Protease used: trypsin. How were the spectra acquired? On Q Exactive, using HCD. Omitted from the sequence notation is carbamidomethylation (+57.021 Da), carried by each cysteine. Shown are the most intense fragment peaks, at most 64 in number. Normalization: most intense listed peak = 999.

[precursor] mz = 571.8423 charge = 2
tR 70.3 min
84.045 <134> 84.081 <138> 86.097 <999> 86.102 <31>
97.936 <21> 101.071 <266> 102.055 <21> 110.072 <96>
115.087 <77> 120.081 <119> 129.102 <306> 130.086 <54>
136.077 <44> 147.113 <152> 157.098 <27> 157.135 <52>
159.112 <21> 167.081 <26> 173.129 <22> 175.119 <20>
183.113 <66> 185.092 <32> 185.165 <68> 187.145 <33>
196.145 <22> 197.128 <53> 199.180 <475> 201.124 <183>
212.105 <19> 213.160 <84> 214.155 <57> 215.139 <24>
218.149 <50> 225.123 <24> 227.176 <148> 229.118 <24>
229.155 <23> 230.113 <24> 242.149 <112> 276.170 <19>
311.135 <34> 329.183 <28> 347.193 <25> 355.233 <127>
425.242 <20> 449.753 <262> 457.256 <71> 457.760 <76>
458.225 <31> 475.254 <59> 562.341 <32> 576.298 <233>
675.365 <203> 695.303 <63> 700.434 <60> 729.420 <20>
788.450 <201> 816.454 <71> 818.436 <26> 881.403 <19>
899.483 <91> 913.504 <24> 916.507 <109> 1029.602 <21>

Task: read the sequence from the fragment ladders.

Precursor: m/z 571.8423; charge: 2+; neutral mass: 1141.670 Da.

For the y series, read from the C-terminus and start from water plus a proton (19.018):
y1 147.113: +128.095 = K
y2 218.149: +71.036 = A
y3 347.193: +129.044 = E
y4 475.254: +128.061 = Q
y5 576.298: +101.044 = T
y6 675.365: +99.067 = V
y7 788.450: +113.085 = L/I
y8 916.507: +128.057 = Q
y9 1029.602: +113.095 = L/I
Last y ion to whole peptide (MH+): 113.08 = L/I

b series from the N-terminal end, starting value H+ (1.007):
b2 227.176: +226.169 = a mass that would fit L/I + L/I
b3 355.233: +128.057 = Q

Match: LLQLVTQEAK, calculated mass 1141.671 Da. Note that the steps do not separate L from I.

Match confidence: 99%
Peak assignments: y1 147.113, y2 218.149, y3 347.193, y4 475.254, y5 576.298, y6 675.365, y7 788.450, y8 916.507, y9 1029.602, b2 227.176, b3 355.233, y1-H2O 129.102, y1-NH3 130.086, y2-NH3 201.124, y3-H2O 329.183, y4-NH3 458.225, y8-NH3 899.483, y8-H2O++ 449.753, a2 199.180, LV-CO internal 185.165, TQ-H2O internal 212.105, LV internal 213.160, LQ-CO internal 214.155, TQ internal 230.113, LQ internal 242.149, immonium E-H2O 84.045, immonium K-NH3 84.081, immonium L/I 86.097, immonium Q 101.071, immonium E 102.055